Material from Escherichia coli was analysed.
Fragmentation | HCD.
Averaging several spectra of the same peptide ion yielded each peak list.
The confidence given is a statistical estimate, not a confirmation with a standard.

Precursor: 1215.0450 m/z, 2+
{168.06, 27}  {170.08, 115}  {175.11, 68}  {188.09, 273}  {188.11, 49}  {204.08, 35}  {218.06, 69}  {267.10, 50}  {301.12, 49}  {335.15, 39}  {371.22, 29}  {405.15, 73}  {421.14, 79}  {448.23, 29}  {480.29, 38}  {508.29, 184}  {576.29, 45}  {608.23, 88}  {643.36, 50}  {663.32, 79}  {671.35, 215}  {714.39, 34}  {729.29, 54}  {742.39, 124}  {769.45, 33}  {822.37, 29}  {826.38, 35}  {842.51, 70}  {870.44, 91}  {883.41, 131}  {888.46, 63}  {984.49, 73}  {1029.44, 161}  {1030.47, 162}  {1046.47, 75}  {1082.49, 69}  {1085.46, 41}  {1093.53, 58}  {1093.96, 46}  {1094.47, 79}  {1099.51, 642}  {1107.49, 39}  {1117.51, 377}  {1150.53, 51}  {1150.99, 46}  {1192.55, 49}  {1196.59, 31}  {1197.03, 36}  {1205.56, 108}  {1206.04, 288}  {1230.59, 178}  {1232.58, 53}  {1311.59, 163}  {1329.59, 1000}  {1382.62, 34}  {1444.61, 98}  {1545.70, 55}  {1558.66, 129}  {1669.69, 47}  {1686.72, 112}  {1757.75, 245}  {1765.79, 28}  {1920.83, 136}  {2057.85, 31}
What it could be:
1) KLEHYAQN(+0.98)DPDAYGYSGALC(+57.02)R [99%]
Chemical formula: C105H153N29O36S; Monoisotopic mass: 2428.0754 Da; Source protein: Serine/threonine kinase YeaG (yeaG, P0ACY3); Organism: Escherichia coli
Annotated peaks: 335.15 is y2, 480.29 is a4, 508.29 is b4, 576.29 is y5, 643.36 is a5, 663.32 is y6, 671.35 is b5, 714.39 is a6, 742.39 is b6, 870.44 is b7, 883.41 is y8, 1029.44 is y9-NH3, 1046.47 is y9, 1082.49 is b9-H2O, 1117.51 is y10, 1150.99 is y20^2, 1206.04 is parent-H2O^2, 1329.59 is y12, 1444.61 is y13, 1669.69 is y15-H2O